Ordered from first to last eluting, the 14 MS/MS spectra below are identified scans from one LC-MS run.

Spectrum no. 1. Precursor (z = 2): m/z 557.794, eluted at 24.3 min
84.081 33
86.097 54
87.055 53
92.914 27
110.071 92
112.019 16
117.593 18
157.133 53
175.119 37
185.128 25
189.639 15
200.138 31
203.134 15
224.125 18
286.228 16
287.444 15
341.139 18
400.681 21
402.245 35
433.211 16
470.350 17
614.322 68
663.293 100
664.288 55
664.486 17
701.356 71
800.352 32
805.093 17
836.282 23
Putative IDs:
  VSNISPDQVR (prob. 90%)
Taxon: Nitrospira moscoviensis
Stretches of unproven order: V1-I4, P6-D7, Q8-V9
Annotated peaks: y(6) (701.356) | y(5) (614.322) | imm. L/I (86.097) | imm. N (87.055) | y(1) (175.119) | y(3) (402.245)

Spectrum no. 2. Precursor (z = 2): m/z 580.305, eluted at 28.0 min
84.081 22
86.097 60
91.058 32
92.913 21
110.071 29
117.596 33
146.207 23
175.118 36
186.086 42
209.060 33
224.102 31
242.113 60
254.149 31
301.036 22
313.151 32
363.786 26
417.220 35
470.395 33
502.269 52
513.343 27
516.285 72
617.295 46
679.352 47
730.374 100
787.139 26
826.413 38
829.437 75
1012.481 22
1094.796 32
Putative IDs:
  ASTAVLDNVNR (prob. 99%)
Taxon: Nitrospira moscoviensis
Stretches of unproven order: A1-A4, N8-N10
Annotated peaks: y(6) (730.374) | y(7) (829.437) | imm. L/I (86.097) | b(3)-H2O (242.113) | y(4) (502.269) | y(5) (617.295) | y(1) (175.118) | b(4)-H2O (313.151)

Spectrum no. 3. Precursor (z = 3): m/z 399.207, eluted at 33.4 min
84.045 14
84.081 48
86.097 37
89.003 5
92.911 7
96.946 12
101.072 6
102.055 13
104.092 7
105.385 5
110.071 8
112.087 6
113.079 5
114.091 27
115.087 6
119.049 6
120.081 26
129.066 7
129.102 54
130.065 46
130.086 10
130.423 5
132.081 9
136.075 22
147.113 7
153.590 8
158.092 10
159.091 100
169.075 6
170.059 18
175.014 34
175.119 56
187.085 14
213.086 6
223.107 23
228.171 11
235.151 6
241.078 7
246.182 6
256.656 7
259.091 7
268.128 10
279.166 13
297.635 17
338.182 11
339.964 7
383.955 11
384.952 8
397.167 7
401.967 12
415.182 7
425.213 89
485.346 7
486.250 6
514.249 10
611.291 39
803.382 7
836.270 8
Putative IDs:
  VKEEVWSYR (prob. 98%)
Taxon: Nitrospira moscoviensis
Stretches of unproven order: V1-K2
Annotated peaks: imm. W (159.091) | y(3) (425.213) | y(1) (175.119) | imm. K-NH3 (84.081) | y(4) (611.291) | imm. Y (136.075) | y(4)-NH3++ (297.635) | imm. E-H2O (84.045) | imm. E (102.055) | y(2) (338.182) | b(2) (228.171) | y(1)-NH3 (158.092) | b(4) (486.250) | imm. R-NH3 (112.087)

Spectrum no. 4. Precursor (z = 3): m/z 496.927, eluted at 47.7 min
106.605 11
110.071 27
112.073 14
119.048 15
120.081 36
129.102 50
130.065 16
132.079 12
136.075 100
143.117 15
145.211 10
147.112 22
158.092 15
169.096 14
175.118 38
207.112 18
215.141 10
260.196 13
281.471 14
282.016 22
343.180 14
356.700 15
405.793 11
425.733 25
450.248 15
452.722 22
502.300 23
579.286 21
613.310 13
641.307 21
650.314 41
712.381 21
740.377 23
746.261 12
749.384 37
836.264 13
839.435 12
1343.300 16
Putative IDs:
  WRPNSVVAEQFR (prob. 99%)
Taxon: Nitrospira moscoviensis
Stretches of unproven order: W1-R2, P3-S5, Q10-F11
Annotated peaks: y(5) (650.314) | y(1) (175.118) | y(6) (749.384) | imm. F (120.081) | b(6) (740.377) | y(4) (579.286) | b(5) (641.307) | a(6) (712.381) | y(1)-NH3 (158.092) | y(3) (450.248) | b(2) (343.180) | b(7) (839.435)

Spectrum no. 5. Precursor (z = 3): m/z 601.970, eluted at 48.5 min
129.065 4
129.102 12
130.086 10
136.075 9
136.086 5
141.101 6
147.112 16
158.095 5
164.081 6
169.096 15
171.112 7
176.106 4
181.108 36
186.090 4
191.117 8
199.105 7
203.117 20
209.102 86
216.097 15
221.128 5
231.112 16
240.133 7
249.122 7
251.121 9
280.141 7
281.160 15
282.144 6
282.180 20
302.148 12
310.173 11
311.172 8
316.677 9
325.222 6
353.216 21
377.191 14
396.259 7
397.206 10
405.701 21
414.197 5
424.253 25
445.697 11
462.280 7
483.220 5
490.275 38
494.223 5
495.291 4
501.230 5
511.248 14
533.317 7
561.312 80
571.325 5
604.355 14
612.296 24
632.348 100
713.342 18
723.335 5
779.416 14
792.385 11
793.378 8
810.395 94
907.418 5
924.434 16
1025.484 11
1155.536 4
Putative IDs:
  HAPALAAFTNPTTNSYK (prob. 99%)
Taxon: Nitrospira moscoviensis
Stretches of unproven order: H1-A2, P3-A4
Annotated peaks: b(7) (632.348) | y(7) (810.395) | b(2) (209.102) | b(6) (561.312) | b(5) (490.275) | a(2) (181.108) | internal PALAA (424.253) | y(5) (612.296) | internal APAL (353.216) | y(7)++ (405.701) | internal PAL (282.180) | y(6) (713.342) | y(1) (147.112) | y(8) (924.434) | internal FT-H2O (231.112) | internal AP (169.096) | b(6)++ (281.160) | internal TN (216.097) | b(4) (377.191) | a(7) (604.355) | y(4) (511.248) | b(8) (779.416) | y(1)-H2O (129.102) | y(9) (1025.484) | y(7)-H2O (792.385) | y(2) (310.173) | y(1)-NH3 (130.086) | y(3) (397.206) | imm. Y (136.075) | b(7)++ (316.677) | y(3)++ (199.105) | a(5) (462.280) | internal APA (240.133) | internal FT (249.122) | a(6) (533.317) | internal AP-CO (141.101) | y(8)-NH3 (907.418) | internal PTTNS (501.230) | y(4)-NH3 (494.223) | internal FT-CO (221.128) | internal TNPT (414.197) | internal PALAAF (571.325)

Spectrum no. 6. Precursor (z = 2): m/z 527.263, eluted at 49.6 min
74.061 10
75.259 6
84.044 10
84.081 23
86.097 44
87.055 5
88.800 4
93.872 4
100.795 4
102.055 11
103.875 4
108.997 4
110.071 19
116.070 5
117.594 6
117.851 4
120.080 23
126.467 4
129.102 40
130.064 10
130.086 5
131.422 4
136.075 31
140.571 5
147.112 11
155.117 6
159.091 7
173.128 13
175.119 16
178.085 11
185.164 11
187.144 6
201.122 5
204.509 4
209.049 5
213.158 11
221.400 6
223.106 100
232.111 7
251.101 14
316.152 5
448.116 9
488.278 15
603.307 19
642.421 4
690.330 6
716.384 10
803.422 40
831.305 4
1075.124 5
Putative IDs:
  SYSLDELAR (prob. 99%)
Taxon: Nitrospira moscoviensis
Stretches of unproven order: S1-Y2, E6-A8
Annotated peaks: a(2) (223.106) | imm. L/I (86.097) | y(7) (803.422) | imm. Y (136.075) | y(5) (603.307) | y(1) (175.119) | y(4) (488.278) | b(2) (251.101) | internal SL-CO (173.128) | imm. E (102.055) | imm. E-H2O (84.044) | y(6) (716.384) | internal SL (201.122)

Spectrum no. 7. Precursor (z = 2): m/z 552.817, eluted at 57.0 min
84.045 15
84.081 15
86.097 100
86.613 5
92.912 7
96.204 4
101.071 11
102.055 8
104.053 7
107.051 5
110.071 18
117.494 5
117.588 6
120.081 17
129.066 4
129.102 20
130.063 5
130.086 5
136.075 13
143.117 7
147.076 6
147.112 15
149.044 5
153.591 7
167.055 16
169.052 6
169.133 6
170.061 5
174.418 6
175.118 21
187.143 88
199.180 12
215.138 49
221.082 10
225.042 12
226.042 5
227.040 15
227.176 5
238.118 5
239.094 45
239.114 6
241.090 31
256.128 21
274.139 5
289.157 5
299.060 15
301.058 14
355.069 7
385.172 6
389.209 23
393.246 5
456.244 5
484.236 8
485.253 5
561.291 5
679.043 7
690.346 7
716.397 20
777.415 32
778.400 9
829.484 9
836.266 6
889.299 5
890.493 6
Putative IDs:
  TILPGTEVFK (prob. 90%)
Taxon: Nitrospira moscoviensis
Stretches of unproven order: T1-I2, P4-E7, V8-F9
Annotated peaks: imm. L/I (86.097) | a(2) (187.143) | b(2) (215.138) | y(7) (777.415) | y(7)++ (389.209) | internal PGT (256.128) | y(1)-H2O (129.102) | imm. F (120.081) | imm. E-H2O (84.045) | imm. K-NH3 (84.081) | y(1) (147.112) | internal PGTEV (484.236) | imm. E (102.055) | y(8) (890.493) | internal PGTE (385.172) | y(1)-NH3 (130.086) | internal PGT-H2O (238.118) | y(3) (393.246)

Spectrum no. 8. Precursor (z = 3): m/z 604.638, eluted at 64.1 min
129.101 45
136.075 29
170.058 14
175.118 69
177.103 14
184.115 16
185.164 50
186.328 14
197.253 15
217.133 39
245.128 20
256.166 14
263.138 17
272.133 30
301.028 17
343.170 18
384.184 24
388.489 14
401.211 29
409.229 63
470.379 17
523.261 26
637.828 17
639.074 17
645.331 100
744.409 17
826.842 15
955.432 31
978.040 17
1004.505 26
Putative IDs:
  FAIHQDNELVPFPER (prob. 90%)
Taxon: Nitrospira moscoviensis
Stretches of unproven order: F1-E8, P11-F12, P13-E14
Annotated peaks: y(5) (645.331) | y(1) (175.118) | b(8) (955.432) | y(3) (401.211) | y(3)-NH3 (384.184) | y(6) (744.409)

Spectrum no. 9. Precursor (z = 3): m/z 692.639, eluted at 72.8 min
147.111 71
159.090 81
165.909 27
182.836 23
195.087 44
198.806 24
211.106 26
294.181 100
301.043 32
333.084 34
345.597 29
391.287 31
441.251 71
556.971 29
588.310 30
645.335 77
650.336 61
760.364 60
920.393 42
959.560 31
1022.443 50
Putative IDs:
  LWGHGVSSC[Carbamidomethyl]ATC[Carbamidomethyl]DGFFFK (prob. 90%)
Taxon: Nitrospira moscoviensis
Stretches of unproven order: L1-V6, S7-T11
Annotated peaks: y(2) (294.181) | imm. W (159.090) | y(5) (645.335) | y(1) (147.111) | y(3) (441.251) | b(6) (650.336) | y(6) (760.364) | internal GH (195.087) | y(7) (920.393) | internal C[Carbamidomethyl]DG (333.084) | y(4) (588.310)

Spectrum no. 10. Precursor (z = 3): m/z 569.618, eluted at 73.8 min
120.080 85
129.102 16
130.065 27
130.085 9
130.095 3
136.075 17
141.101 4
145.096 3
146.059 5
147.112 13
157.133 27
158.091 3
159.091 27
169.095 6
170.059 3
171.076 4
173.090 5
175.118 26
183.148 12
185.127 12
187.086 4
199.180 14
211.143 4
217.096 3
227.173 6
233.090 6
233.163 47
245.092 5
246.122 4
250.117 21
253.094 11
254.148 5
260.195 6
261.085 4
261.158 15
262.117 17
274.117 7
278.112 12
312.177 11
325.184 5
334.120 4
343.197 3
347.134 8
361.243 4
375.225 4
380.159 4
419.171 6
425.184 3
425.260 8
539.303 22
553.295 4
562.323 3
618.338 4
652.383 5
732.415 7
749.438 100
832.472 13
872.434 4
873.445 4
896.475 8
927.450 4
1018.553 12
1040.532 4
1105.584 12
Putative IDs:
  IFNYSWM[Oxidation]PLNLHR (prob. 99%)
Taxon: Nitrospira moscoviensis
Stretches of unproven order: I1-F2, N3-W6
Annotated peaks: y(6) (749.438) | imm. F (120.080) | a(2) (233.163) | imm. W (159.091) | y(1) (175.118) | y(4) (539.303) | internal NY-CO (250.117) | imm. Y (136.075) | internal FN (262.117) | b(2) (261.158) | y(7)-CH4SO (832.472) | y(9)-CH4SO (1105.584) | internal NY (278.112) | internal PL-CO (183.148) | y(8)-CH4SO (1018.553) | y(2) (312.177) | y(7) (896.475) | y(3) (425.260) | y(6)-NH3 (732.415) | internal SW (274.117) | y(5) (652.383) | internal PLN (325.184) | internal M[Oxidation]P (245.092) | internal SW-CO (246.122) | y(6)++ (375.225) | internal WM[Oxidation] (334.120) | internal PL (211.143) | y(1)-NH3 (158.091)

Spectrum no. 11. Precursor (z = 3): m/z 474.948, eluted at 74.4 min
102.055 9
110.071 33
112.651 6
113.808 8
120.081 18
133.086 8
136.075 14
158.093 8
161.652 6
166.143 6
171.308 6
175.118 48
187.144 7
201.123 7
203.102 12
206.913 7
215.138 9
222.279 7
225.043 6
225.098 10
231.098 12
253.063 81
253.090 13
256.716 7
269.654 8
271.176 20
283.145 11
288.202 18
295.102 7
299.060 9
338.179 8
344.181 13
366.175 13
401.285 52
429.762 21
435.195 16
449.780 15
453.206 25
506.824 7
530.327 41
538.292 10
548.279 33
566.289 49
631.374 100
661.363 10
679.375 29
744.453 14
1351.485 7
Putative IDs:
  IDHSLLITELIR (prob. 99%)
Taxon: Nitrospira moscoviensis
Stretches of unproven order: I1-H3
Annotated peaks: y(5) (631.374) | y(3) (401.285) | b(5) (566.289) | y(1) (175.118) | y(4) (530.327) | b(5)-H2O (548.279) | imm. H (110.071) | b(6) (679.375) | b(4) (453.206) | y(2)-NH3 (271.176) | y(2) (288.202) | b(4)-H2O (435.195) | y(6) (744.453) | b(3) (366.175) | internal DH (253.090) | internal ITE (344.181) | internal TE-CO (203.102) | internal TE (231.098) | a(5) (538.292) | internal HS (225.098) | b(6)-H2O (661.363) | internal IT (215.138) | imm. E (102.055) | y(1)-NH3 (158.093) | a(3) (338.179) | a(2) (201.123) | internal IT-CO (187.144)

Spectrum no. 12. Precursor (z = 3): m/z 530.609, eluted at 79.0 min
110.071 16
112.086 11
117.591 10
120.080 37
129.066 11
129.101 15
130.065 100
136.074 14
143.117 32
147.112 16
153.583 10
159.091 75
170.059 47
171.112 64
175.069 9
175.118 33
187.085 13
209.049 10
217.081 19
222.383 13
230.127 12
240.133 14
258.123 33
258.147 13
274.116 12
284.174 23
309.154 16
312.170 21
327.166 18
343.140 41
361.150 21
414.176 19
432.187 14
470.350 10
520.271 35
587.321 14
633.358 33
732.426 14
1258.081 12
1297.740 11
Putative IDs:
  TDAWGLDVVITGSQK (prob. 90%)
Taxon: Nitrospira moscoviensis
Stretches of unproven order: T1-D2, A3-V8, T11-Q14
Annotated peaks: imm. W (159.091) | y(5) (520.271) | y(6) (633.358) | b(2) (217.081) | y(1) (147.112) | y(1)-H2O (129.101) | y(7) (732.426) | y(2)-NH3 (258.147)

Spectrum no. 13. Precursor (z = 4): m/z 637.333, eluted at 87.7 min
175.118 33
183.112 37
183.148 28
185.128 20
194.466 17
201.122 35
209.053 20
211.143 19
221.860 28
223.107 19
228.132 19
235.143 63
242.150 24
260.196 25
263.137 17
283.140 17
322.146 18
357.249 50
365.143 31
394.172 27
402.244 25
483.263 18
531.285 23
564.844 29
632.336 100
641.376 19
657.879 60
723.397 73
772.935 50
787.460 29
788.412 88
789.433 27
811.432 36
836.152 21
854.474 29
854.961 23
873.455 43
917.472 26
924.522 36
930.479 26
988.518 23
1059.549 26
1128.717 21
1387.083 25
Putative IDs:
  EVNSYFVYVMGEVARPGKYPLK (prob. 90%)
Taxon: Nitrospira moscoviensis
Stretches of unproven order: E1-V7, G11-E12, V13-Y19, L21-K22
Annotated peaks: y(13)++ (723.397) | y(12)++ (657.879) | y(3) (357.249) | y(14)++ (772.935) | a(2) (201.122) | internal NSY (365.143) | y(15)++ (854.474) | y(10)++ (564.844) | y(2) (260.196)
Probably mixed in: ASAGLIVAGLAAEGVTEVQR, charge 3, m/z 638.02; its peaks: y(1) (175.118) | y(3) (402.244) | y(4) (531.285) | y(5) (632.336) | y(8) (917.472)

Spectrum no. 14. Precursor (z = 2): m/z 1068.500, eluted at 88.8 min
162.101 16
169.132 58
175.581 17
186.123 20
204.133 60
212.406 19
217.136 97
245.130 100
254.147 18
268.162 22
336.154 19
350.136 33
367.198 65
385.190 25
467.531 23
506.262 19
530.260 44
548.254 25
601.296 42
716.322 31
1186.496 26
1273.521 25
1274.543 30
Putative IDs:
  IMLGTYALSSGYYDAYYGK (prob. 90%)
Taxon: Nitrospira moscoviensis
Stretches of unproven order: I1-M2, L3-L8, S10-Y13, G18-K19
Annotated peaks: b(2) (245.130) | a(2) (217.136) | y(3) (367.198) | y(2) (204.133) | y(4) (530.260) | y(5) (601.296) | internal YDA (350.136) | y(6) (716.322) | y(10) (1186.496) | y(11) (1273.521) | y(2)-H2O (186.123) | internal TYA (336.154)

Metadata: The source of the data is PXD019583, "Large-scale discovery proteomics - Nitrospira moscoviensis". Organism(s): Nitrospira moscoviensis. Sample details: run type: fraction series; strain: M-1; genome: NZ_CP011801.1; material: cells; medium: NOB mineral salts medium with nitrite; setting: membrane bioreactor, steady state; extract: soluble protein fraction, high pH reversed-phase fractionated; fraction: high pH fraction 8. Protease used: trypsin. The mass spectrometer used for acquisition was Q Exactive.